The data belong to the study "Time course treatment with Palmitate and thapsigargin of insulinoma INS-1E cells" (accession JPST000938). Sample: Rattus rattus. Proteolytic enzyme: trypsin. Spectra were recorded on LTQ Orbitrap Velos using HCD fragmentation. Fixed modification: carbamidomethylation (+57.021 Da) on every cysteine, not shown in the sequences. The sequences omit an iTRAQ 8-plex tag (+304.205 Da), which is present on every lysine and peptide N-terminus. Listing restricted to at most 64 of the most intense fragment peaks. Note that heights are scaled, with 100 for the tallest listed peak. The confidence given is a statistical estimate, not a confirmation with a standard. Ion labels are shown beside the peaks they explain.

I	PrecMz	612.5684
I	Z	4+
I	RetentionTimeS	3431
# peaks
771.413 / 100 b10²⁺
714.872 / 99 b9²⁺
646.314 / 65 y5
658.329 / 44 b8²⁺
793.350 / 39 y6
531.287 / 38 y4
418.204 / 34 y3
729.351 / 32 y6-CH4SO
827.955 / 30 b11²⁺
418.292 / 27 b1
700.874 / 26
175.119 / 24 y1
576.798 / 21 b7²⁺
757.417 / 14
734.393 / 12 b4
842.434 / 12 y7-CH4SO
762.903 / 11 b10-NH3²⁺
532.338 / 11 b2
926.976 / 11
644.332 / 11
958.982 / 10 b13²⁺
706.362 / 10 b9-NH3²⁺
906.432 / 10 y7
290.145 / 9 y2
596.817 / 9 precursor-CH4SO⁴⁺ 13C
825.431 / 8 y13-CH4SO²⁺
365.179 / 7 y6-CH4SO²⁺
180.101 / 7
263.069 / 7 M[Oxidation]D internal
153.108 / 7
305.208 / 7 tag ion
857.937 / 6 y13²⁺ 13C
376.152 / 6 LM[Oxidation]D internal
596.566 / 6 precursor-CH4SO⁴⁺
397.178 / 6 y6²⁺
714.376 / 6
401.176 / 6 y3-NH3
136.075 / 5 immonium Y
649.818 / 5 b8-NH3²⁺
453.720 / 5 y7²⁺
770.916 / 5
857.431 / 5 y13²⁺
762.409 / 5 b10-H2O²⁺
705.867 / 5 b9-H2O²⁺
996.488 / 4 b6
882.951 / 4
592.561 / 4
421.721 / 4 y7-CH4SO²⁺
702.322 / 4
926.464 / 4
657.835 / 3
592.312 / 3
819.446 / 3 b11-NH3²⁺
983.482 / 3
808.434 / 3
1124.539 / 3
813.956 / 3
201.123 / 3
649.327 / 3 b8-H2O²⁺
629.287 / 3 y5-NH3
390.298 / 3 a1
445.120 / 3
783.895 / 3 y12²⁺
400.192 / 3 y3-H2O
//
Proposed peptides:
1. LNSDFDRYLLLM[Oxidation]DLQDR, probability 0.99
Elemental formula: C100[13C]7H171N28[15N]O34S
Theoretical neutral mass: 2446.2469 Da
Matched intensity: 86%
Backbone bonds with an ion: 15 of 16
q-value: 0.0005
Protein: NADP-dependent malic enzyme (Me1, P13697)
Location: 65-81
Stretches of unproven order: S3-D4